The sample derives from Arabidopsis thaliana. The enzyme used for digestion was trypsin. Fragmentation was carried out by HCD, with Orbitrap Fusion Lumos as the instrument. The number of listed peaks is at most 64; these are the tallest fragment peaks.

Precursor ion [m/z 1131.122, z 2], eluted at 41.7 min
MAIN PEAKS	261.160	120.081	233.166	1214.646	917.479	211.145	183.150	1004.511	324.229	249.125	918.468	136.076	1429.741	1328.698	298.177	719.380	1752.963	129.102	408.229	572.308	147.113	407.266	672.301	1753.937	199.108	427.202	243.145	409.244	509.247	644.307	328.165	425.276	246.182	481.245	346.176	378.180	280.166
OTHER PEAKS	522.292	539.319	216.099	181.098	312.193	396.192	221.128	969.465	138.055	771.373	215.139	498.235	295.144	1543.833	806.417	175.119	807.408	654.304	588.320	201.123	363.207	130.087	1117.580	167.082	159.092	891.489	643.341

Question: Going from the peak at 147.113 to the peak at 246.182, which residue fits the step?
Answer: A difference of 99.069 is observed; it matches valine (V), residue mass 99.068.

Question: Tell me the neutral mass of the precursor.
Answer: Evaluating 2 × (m/z − 1.00728) gives 2260.229 Da.

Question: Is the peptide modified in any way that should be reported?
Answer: Modifications to report: none.

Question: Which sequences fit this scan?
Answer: LFFTPLLTNPLSPTFYYVK
Conf.: confident
Other contenders: none close

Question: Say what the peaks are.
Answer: 147.11 y1+; 246.18 y2+; 409.24 y3+; 572.31 y4+; 719.38 y5+; 917.48 y7+; 1004.51 y8+; 1214.65 y10+; 1328.70 y11+; 1429.74 y12+; 1752.96 y15+; 261.16 b2+; 408.23 b3+; 129.10 y1-H2O+; 130.09 y1-NH3+; 588.32 b5-H2O+; 233.17 a2+; 181.10 internal TP-H2O; 183.15 internal PL-CO; 199.11 internal TP; 201.12 internal LS; 211.15 internal PL; 215.14 internal LT; 216.10 internal TN; 221.13 internal FT-CO; 249.13 internal FT; 280.17 internal PLS-H2O; 295.14 internal FF; 298.18 internal PLS; 312.19 internal TPL; 324.23 internal PLL; 328.17 internal FTP-H2O; 346.18 internal FTP; 378.18 internal FFT-H2O; 396.19 internal FFT; 425.28 internal TPLL; 539.32 internal PLLTN; 672.30 internal PTFYY; 771.37 internal PTFYYV; 120.08 F immonium; 136.08 Y immonium

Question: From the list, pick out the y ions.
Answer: y1, y2, y3, y4, y5, y7, y8, y10, y11, y12 and y15.

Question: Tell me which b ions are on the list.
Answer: b2 and b3.

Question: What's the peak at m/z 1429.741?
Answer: It is y12+ at m/z 1429.741: the last 12 residues (TNPLSPTFYYVK), charge 1+.

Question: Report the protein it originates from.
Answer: (thale cress) hypothetical protein (AT9943_LOCUS12042, A0A7G2EQG8), residues 1296 to 1314; the same sequence is also encoded elsewhere (other genes: 3).